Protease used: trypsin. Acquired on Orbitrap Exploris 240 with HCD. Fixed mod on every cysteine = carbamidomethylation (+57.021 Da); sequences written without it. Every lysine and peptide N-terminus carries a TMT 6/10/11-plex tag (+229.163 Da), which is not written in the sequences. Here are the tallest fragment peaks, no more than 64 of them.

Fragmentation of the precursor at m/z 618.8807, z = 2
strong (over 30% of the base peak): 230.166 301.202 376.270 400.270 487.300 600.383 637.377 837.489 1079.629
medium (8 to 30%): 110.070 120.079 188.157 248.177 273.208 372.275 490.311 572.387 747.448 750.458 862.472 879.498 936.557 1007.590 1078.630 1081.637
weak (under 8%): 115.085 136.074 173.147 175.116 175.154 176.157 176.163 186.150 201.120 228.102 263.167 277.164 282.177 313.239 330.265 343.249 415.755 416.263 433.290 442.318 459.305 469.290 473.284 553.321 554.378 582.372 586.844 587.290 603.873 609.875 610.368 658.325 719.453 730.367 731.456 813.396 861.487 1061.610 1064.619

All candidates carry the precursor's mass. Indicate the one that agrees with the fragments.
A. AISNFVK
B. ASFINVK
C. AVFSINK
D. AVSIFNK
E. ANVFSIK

D, sequence AVSIFNK. Looking at matched b and y ions, we get 4 for A, 4 for B, 8 for C, 12 for D and 4 for E.

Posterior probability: 0.99
Marked peaks:
  120.079 imm(F)
  201.120 internal SI
  230.166 tag ion
  273.208 a(1)
  301.202 b(1)
  372.275 a(2)
  376.270 y(1)
  400.270 b(2)
  459.305 a(3)
  469.290 b(3)-H2O
  473.284 y(2)-NH3
  487.300 b(3)
  490.311 y(2)
  572.387 a(4)
  582.372 b(4)-H2O
  600.383 b(4)
  609.875 parent-H2O++
  610.368 parent-NH3++
  637.377 y(3)
  719.453 a(5)
  747.448 b(5)
  750.458 y(4)
  837.489 y(5)
  861.487 b(6)
  936.557 y(6)